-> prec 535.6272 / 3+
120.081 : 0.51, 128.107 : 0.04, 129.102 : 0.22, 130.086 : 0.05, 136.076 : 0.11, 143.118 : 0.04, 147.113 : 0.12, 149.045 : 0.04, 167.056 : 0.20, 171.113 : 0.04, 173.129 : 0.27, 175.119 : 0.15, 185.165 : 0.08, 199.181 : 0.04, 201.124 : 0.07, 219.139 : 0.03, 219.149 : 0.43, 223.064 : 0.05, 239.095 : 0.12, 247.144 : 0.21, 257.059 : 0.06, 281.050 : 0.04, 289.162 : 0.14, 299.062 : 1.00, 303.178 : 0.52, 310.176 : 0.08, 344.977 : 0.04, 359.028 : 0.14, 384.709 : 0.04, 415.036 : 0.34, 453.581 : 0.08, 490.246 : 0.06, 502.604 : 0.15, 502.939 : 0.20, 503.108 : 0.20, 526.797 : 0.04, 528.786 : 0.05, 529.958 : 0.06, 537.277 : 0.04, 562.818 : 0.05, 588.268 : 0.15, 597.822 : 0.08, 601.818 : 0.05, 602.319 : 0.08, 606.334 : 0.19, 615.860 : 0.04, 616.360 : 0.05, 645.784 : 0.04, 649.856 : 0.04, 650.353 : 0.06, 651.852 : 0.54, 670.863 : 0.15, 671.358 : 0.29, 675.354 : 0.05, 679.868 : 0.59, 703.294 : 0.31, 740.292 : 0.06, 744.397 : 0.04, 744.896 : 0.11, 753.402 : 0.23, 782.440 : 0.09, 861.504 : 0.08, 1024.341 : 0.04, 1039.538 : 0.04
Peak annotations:
175.119,y1 +R
303.178,y2 +Q
671.358,y5 +PRD
384.709,y6 2+ +P
562.818,y9 2+ +SIR
606.334,y10 2+ +S
679.868,y11 2+ +F
453.581,y11 3+
753.402,y12 2+ +F
502.604,y12 3+
247.144,b2 +VF
651.852,b11 2+
597.822,y10-NH3 2+
670.863,y11-H2O 2+
744.397,y12-H2O 2+
744.896,y12-NH3 2+
219.149,a2
173.129,internal-SI-CO
201.124,internal-SI
120.081,imm F
502.939,y12 3+ M+1
Top hit: VFFSSIRPPRDQR
Confidence: 99%
Calculated mass: 1603.8583 Da; Mass error: +0.9 ppm; Bond coverage: 8 of 12; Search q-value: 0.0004; Taxon: Drosophila melanogaster; Residues whose order the peaks leave open: S5-R7, P9-D11

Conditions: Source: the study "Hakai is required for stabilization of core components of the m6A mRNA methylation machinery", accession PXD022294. Sample source (organism): Drosophila melanogaster. Experimental condition: strain: S2R+; material: cells; genotype: control knockdown (lacZ dsRNA). The proteins had been digested by trypsin. The instrument in this experiment was Q Exactive Plus; ions were fragmented by HCD.